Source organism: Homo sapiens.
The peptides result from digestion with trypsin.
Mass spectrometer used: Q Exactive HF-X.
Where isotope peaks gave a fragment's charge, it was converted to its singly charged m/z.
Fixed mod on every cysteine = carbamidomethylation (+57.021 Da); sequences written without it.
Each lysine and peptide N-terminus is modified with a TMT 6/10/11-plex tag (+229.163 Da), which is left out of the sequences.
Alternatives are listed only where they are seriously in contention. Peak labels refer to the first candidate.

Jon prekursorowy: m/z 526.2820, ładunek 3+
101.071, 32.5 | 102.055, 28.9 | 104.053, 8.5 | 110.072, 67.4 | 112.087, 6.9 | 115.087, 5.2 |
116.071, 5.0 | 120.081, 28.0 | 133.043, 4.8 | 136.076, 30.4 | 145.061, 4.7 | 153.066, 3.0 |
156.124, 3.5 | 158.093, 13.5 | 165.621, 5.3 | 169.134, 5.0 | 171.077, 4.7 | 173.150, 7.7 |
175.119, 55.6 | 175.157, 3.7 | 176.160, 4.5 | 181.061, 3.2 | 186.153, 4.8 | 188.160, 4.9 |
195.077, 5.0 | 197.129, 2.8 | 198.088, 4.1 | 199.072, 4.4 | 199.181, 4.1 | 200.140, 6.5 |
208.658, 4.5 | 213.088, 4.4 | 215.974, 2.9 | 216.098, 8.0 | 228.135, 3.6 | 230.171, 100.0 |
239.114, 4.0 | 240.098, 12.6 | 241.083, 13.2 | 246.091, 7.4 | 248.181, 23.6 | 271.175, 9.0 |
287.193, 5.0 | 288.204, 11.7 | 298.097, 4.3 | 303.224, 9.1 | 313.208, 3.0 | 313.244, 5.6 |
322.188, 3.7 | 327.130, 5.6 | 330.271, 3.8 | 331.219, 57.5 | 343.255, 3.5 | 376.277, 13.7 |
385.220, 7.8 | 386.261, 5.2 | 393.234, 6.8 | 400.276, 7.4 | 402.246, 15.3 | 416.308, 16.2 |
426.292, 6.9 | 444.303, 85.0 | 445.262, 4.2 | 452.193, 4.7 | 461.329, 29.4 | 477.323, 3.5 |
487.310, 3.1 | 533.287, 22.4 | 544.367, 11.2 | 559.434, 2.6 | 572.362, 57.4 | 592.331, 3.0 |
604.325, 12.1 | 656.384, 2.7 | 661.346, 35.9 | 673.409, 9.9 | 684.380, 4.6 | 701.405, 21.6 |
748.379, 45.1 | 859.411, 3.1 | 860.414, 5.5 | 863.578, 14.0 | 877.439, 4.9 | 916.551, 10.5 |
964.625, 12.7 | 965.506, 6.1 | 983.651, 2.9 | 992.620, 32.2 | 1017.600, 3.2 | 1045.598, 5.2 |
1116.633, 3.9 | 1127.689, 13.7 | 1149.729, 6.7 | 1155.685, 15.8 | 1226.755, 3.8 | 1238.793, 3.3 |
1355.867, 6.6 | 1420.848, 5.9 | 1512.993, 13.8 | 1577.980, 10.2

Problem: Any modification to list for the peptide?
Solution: The answer is no.

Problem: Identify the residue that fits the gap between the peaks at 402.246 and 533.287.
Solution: The gap equals 131.041 and corresponds to methionine (M), which has a residue mass of 131.040.

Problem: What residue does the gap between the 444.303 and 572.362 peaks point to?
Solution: The difference is 128.059, which corresponds to glutamine (Q), residue mass 128.059.

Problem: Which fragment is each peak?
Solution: 175.119 (y1), 288.204 (y2), 402.246 (y3), 533.287 (y4), 604.325 (y5), 661.346 (y6), 748.379 (y7), 331.219 (b1), 444.303 (b2), 572.362 (b3), 701.405 (b4), 158.093 (y1-NH3), 271.175 (y2-NH3), 385.220 (y3-NH3), 859.411 (y8-NH3), 426.292 (b2-H2O), 684.380 (b4-NH3), 303.224 (a1), 416.308 (a2), 544.367 (a3), 673.409 (a4), 198.088 (internal SGA-H2O), 216.098 (internal SGA), 101.071 (Imm-Q), 102.055 (Imm-E), 104.053 (Imm-M), 112.087 (Imm-R-NH3), 230.171 (intact tag)

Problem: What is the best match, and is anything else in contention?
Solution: TLQEQSGAMNIR
Match confidence: confident
Other contenders: none in contention

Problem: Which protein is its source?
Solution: Vacuolar protein sorting-associated protein 52 homolog (VPS52, Q8N1B4), residues 146 to 157.

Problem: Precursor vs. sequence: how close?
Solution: Calculation gives m/z 526.2820, hence an error of 0.0 ppm.

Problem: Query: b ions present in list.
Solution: b1, b2, b3 and b4.

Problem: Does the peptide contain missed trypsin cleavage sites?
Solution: No missed cleavages.